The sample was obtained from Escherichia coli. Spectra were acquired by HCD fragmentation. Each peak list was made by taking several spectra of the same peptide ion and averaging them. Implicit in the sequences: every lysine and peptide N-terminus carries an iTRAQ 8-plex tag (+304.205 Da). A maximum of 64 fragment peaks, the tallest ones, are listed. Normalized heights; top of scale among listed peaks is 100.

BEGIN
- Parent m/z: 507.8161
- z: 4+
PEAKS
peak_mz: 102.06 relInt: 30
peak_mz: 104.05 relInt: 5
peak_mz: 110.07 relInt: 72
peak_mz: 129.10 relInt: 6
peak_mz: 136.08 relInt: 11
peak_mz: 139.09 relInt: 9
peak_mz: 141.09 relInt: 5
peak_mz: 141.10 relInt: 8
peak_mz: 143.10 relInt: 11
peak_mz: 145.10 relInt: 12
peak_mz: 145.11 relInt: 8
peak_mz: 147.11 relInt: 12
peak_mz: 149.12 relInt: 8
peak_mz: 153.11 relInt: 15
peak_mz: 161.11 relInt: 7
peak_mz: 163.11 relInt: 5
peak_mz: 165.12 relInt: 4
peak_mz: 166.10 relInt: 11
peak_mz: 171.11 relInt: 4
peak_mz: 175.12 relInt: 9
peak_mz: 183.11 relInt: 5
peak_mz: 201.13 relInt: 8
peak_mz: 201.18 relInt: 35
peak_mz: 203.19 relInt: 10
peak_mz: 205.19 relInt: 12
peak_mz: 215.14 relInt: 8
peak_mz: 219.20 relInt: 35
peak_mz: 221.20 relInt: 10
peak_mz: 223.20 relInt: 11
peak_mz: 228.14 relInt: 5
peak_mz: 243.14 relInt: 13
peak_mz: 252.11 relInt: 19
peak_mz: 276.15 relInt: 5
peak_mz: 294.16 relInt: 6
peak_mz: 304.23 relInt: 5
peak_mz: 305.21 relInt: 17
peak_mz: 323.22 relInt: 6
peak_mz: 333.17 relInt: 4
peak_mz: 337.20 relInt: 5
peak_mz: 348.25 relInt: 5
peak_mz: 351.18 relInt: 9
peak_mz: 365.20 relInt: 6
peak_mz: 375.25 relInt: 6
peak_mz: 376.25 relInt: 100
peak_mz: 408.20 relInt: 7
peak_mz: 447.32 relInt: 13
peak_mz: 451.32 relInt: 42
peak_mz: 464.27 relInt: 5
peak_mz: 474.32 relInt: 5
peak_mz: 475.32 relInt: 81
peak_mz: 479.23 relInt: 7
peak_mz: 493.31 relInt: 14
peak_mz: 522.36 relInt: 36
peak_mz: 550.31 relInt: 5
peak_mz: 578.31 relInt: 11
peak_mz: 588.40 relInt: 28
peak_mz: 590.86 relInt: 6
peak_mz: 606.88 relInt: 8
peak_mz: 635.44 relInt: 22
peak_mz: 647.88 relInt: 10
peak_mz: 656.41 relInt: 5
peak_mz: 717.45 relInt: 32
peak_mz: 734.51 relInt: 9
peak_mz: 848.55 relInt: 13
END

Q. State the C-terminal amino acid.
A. K = lysine.

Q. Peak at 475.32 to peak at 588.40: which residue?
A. Observed difference: 113.08. Matching residue: leucine or isoleucine (L/I). Residue mass: 113.08.

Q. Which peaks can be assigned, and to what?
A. {"y1": 451.32, "y2": 522.36, "y3": 635.44, "y4": 734.51, "y5": 848.55, "y6++": 493.31, "y9++": 606.88, "y10++": 656.41, "b1": 376.25, "b2": 475.32, "b3": 588.40, "b4": 717.45, "b9++": 590.86, "b10++": 647.88, "a1": 348.25, "a2": 447.32, "VA internal": 171.11, "LE-CO internal": 215.14, "VAG internal": 228.14, "LE internal": 243.14, "HN internal": 252.11, "GVH internal": 294.16, "VHN internal": 351.18, "AGVH internal": 365.20, "GVHN internal": 408.20, "HNVL internal": 464.27, "immonium E": 102.06, "immonium H": 110.07, "tag ion": 305.21}

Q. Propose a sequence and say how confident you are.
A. AVLEVAGVHNVLAK
Estimated confidence: 99%

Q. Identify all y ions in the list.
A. y1, y2, y3, y4, y5, y6, y9 and y10.

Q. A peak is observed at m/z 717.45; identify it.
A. m/z: 717.45 | Ion: b4 | Description: the first 4 residues (AVLE), charge 1+